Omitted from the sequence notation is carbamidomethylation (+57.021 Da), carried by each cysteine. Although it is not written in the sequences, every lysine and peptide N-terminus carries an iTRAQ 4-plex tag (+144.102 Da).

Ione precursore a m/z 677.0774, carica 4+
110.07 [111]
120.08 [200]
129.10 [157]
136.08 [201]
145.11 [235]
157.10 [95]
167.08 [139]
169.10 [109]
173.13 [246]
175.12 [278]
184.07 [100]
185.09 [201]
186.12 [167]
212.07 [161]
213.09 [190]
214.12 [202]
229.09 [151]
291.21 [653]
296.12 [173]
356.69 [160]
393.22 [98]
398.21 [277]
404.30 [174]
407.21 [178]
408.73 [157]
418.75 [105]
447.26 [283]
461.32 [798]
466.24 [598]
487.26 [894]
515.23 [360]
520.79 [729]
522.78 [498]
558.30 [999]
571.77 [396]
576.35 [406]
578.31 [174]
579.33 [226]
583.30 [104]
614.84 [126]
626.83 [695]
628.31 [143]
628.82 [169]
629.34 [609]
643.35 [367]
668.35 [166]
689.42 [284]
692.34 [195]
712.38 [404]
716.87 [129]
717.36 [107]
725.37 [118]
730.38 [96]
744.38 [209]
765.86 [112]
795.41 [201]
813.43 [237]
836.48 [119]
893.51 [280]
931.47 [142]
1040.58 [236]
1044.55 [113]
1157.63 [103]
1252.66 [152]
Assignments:
175.12 → y1 +R
689.42 → y5
836.48 → y6 +F
418.75 → y6 2+
893.51 → y7 +G
447.26 → y7 2+
1040.58 → y8 +F
520.79 → y8 2+
578.31 → y9 2+ +D
1252.66 → y10 +P
626.83 → y10 2+
487.26 → b4
558.30 → b5 +A
629.34 → b6 +A
730.38 → b7 +T
1044.55 → b10 +TVN
668.35 → y11-H3PO4 2+
725.37 → y12-H3PO4 2+
712.38 → b7-H2O
813.43 → b8-H2O
185.09 → internal PD-CO
186.12 → internal VN-CO
213.09 → internal PD
214.12 → internal VN
229.09 → internal NN
120.08 → imm F
145.11 → intact tag
Call: IGGDAATTVNNNT[Phospho]PDFGFGGQKR [98%]
Molecular formula: C107[13C]6H178N33[15N]2O40P; Precursor mass error: -1.7 ppm; Intensity explained: 49%; Backbone bonds with an ion: 12 of 22; Protein match: Far upstream element-binding protein 2 (Khsrp, Q3U0V1); Location: 89-111; Protein's organism: Mus musculus; Observed mass: 2704.280 Da; Order not shown by the fragments: I1-D4, T8-N10, N11-T13, G19-K22

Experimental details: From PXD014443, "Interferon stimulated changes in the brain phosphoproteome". Organism(s): Mus musculus. Sample conditions: material: primary astrocytes; extract: singly phosphorylated peptides; fraction: 2. Proteins were digested with trypsin. Acquisition instrument: Q Exactive.